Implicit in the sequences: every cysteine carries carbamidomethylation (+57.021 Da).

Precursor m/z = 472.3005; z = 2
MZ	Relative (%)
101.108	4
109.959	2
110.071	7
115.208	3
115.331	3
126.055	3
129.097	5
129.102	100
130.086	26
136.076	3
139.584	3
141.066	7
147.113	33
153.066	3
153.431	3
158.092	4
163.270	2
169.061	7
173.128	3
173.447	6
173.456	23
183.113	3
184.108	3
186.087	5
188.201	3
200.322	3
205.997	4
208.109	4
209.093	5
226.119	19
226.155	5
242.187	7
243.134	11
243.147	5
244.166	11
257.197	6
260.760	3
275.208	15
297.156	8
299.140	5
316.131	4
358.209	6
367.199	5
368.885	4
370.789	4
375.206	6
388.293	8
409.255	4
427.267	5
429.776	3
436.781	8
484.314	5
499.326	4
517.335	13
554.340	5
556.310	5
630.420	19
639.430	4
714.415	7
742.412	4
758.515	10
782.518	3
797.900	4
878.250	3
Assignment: ANKIEIKK (0.99)
Molecular formula: C42H78N12O12
Mass error: +0.2 ppm
Matched intensity: 56%
Bond coverage: 7 of 7
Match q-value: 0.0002
From protein: Large ribosomal subunit protein uL23 (rplW, Q8RIF7)
Organism: Fusobacterium nucleatum
Order not fixed by the main ion series: none
Assignments:
129.102 → y1-H2O
147.113 → y1
130.086 → y1-NH3
630.420 → y5
275.208 → y2
517.335 → y4
758.515 → y6
436.781 → y7(2+)
297.156 → b3-NH3
388.293 → y3
169.061 → b2-NH3
257.197 → y2-H2O
556.310 → b5
427.267 → b4
186.087 → b2
484.314 → int KIEI
499.326 → y4-H2O
158.092 → a2
409.255 → b4-H2O
101.108 → imm K

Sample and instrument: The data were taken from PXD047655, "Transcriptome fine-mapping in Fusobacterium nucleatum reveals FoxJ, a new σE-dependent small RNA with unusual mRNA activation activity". Sampled organism(s): Fusobacterium nucleatum subsp. nucleatum ATCC 23726. The digesting enzyme was trypsin. The measurements used Orbitrap Fusion as the mass spectrometer and HCD for fragmentation.